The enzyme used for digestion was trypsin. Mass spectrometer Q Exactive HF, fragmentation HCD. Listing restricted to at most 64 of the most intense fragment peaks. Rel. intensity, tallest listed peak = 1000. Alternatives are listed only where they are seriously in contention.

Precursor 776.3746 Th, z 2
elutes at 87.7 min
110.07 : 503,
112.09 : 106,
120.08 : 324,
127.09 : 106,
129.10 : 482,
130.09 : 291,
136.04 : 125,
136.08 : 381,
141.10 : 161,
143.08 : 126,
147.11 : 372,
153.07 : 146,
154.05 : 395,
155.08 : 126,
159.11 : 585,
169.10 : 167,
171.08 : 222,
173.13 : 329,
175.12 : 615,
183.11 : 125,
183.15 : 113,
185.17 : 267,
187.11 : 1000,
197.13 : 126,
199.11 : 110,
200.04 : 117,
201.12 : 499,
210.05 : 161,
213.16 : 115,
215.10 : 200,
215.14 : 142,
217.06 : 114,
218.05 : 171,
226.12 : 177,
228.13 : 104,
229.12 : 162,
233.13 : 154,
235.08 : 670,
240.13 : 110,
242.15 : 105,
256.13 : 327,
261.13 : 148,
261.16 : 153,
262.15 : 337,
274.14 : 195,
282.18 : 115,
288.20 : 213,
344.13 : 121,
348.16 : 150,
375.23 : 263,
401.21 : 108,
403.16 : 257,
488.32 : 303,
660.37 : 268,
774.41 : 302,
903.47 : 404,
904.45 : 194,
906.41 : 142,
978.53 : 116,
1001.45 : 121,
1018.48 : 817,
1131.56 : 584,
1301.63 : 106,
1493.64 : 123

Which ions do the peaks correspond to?
187.11 b2
1018.48 y9
235.08 int SM[Oxidation]
175.12 y1
159.11 a2
1131.56 y10
201.12 int LS
262.15 y2
173.13 int LS-CO
256.13 b3-H2O
488.32 y4
774.41 y7
660.37 y6
375.23 y3
403.16 b4-H2O
274.14 b3
169.10 b2-H2O
229.12 int LD
233.13 int M[Oxidation]L-CO
348.16 int SM[Oxidation]L
261.13 int M[Oxidation]L
183.11 int LS-H2O
1001.45 y9-NH3
217.06 int SM[Oxidation]-H2O
1301.63 y12-CH4SO
112.09 imm R-NH3

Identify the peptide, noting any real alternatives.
{"SVSM[Oxidation]LDENGDILSR": "99%"}